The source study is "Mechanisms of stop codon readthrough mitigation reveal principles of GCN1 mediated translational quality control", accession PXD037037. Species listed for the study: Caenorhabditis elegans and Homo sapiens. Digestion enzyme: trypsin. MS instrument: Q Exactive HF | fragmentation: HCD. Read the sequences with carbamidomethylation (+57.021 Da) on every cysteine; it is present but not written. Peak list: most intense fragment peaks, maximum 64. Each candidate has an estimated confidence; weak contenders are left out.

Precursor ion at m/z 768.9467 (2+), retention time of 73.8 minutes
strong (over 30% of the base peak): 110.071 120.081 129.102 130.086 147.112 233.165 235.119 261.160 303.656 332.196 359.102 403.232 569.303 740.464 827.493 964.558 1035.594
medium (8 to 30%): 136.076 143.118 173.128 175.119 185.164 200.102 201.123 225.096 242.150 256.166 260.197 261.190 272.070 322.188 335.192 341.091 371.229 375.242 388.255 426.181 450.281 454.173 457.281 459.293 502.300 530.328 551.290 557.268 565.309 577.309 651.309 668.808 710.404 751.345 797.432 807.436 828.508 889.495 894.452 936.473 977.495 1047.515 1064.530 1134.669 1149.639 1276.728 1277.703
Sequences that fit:
  FLAAVAHSPLAAQLK	0.99
Elemental formula: C72H117N19O18
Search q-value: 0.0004
Taxon: Homo sapiens
Peak annotations:
110.07,Imm-H
120.08,Imm-F
129.10,y1-H2O
130.09,y1-NH3
147.11,y1
200.10,AQ internal
225.10,HS internal
233.17,a2
242.15,QL internal
256.17,LAA internal
260.20,y2
261.16,b2
332.20,b3
371.23,y3-NH3
388.26,y3
403.23,b4
459.29,y4
502.30,b5
530.33,y5
710.40,b7
740.46,y7
797.43,b8
827.49,y8
964.56,y9
1035.59,y10
1134.67,y11
1149.64,b12
1276.73,y13
1277.70,b13